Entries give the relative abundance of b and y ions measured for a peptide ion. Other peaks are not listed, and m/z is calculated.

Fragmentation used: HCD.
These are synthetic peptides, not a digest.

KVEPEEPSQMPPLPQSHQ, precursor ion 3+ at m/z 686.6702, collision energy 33
147.076	599	y_1
186.087	16	y_3^2
228.171	27	b_2
284.135	78	y_2
298.643	45	y_5^2
357.213	188	b_3
371.167	100	y_3
403.711	78	y_7^2
405.206	18	b_7^2
452.238	999	y_8^2
578.271	83	b_10^2
583.309	67	b_5
596.279	610	y_5
709.363	96	y_6
712.351	356	b_6
806.416	364	y_7
809.404	46	b_7
896.436	55	b_8
903.468	704	y_8
956.467	37	b_17^2
1024.495	235	b_9
1155.535	153	b_10

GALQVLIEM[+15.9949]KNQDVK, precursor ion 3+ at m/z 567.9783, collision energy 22
129.066	16	b_2
147.113	5	y_1
242.150	250	b_3
246.181	26	y_2
370.208	14	b_4
439.724	7	y_7^2
469.277	29	b_5
504.245	27	y_8^2
560.787	52	y_9^2
617.329	146	y_10^2
666.863	230	y_11^2
695.445	6	b_7
728.877	5	b_13^2
730.893	270	y_12^2
731.405	999	y_6
787.435	121	y_13^2

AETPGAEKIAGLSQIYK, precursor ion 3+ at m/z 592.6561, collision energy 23
147.113	13	y_1
201.087	298	b_2
302.135	211	b_3
310.176	16	y_2
319.679	2	y_5^2
376.221	5	y_6^2
392.695	2	b_8^2
404.732	6	y_7^2
423.260	5	y_3
440.250	18	y_8^2
449.237	8	b_9^2
456.209	2	b_5
484.756	18	b_10^2
496.792	8	y_9^2
513.267	2	b_11^2
551.319	8	y_4
625.361	11	y_11^2
638.351	44	y_5
656.289	3	b_7
660.880	14	y_12^2
689.390	99	y_13^2
733.896	2	b_15^2
737.917	999	y_14^2
751.435	14	y_6
784.384	11	b_8
788.441	406	y_15^2
808.456	89	y_7
852.962	20	y_16^2
879.493	57	y_8
897.468	9	b_9
968.505	2	b_10
992.578	10	y_9
1120.672	2	y_10

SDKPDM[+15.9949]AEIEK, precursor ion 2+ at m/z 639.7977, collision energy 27
147.113	118	y_1
203.066	28	b_2
276.155	114	y_2
331.161	91	b_3
381.160	3	b_7^2
389.239	80	y_3
428.214	21	b_4
445.682	21	b_8^2
474.721	67	y_8^2
502.224	8	b_9^2
518.282	25	y_4
538.768	587	y_9^2
543.241	67	b_5
566.745	8	b_10^2
589.319	28	y_5
596.282	54	y_10^2
690.276	17	b_6
736.355	79	y_6
761.313	19	b_7
851.382	45	y_7
890.356	89	b_8
948.434	999	y_8
1003.440	90	b_9
1076.529	22	y_9
1132.483	99	b_10

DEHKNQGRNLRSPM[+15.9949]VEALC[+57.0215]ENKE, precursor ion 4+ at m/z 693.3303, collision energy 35
148.060	480	y_1
245.077	173	b_2
276.155	675	y_2
382.136	334	b_3
390.198	275	y_3
479.243	79	b_12^3
510.231	127	b_4
560.606	150	b_14^3
593.629	92	b_15^3
636.643	689	b_16^3
654.656	216	y_16^3
660.322	999	b_17^3
679.272	83	y_5
698.017	132	b_18^3
754.364	129	y_19^3
797.062	210	y_20^3
954.461	218	b_16^2
981.480	132	y_16^2
989.979	342	b_17^2
1046.521	258	b_18^2

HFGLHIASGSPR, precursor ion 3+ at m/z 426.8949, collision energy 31
175.119	94	y_1
272.172	45	y_2
285.135	113	b_2
296.653	600	b_5^2
342.156	46	b_3
353.195	107	b_6^2
359.204	15	y_3
388.714	63	b_7^2
412.722	85	y_8^2
416.225	114	y_4
455.240	405	b_4
497.775	48	y_10^2
503.257	496	y_5
504.257	118	b_10^2
571.309	135	y_11^2
574.294	999	y_6
592.299	473	b_5
687.378	253	y_7
824.437	32	y_8

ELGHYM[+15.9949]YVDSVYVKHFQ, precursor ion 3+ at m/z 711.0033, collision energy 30
147.076	275	y_1
243.134	115	b_2
294.145	110	y_2
300.155	23	b_3
329.687	73	y_5^2
374.160	50	b_6^2
411.219	416	y_6^2
431.204	576	y_3
437.214	152	b_4
455.692	156	b_7^2
460.753	84	y_7^2
504.269	153	y_8^2
505.226	98	b_8^2
559.299	458	y_4
561.783	85	y_9^2
562.740	111	b_9^2
600.278	95	b_5
606.255	185	b_10^2
611.317	39	y_10^2
658.367	452	y_5
692.848	36	y_11^2
747.313	294	b_6
766.366	26	y_12^2
821.430	999	y_6
847.898	61	y_13^2
910.376	512	b_7
916.427	32	y_14^2
919.433	49	b_15^2
920.499	108	y_7
944.938	80	y_15^2
1007.531	171	y_8
1009.445	138	b_8
1122.558	256	y_9
1124.472	167	b_9
1211.504	194	b_10
1310.572	50	b_11
1473.635	29	b_12

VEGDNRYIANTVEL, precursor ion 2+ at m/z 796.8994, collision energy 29
132.102	154	y_1
229.118	690	b_2
261.145	315	y_2
286.140	39	b_3
360.213	121	y_3
401.167	57	b_4
417.691	44	b_7^2
461.261	31	y_4
474.233	63	b_8^2
509.751	111	b_9^2
566.773	319	b_10^2
617.297	999	b_11^2
646.341	36	y_6
666.831	69	b_12^2
671.311	99	b_6
731.352	50	b_13^2
834.374	171	b_7
947.458	788	b_8
1018.495	711	b_9
1132.538	445	b_10
1192.632	43	y_10
1233.586	695	b_11
1332.654	789	b_12
1364.680	119	y_12
1461.697	63	b_13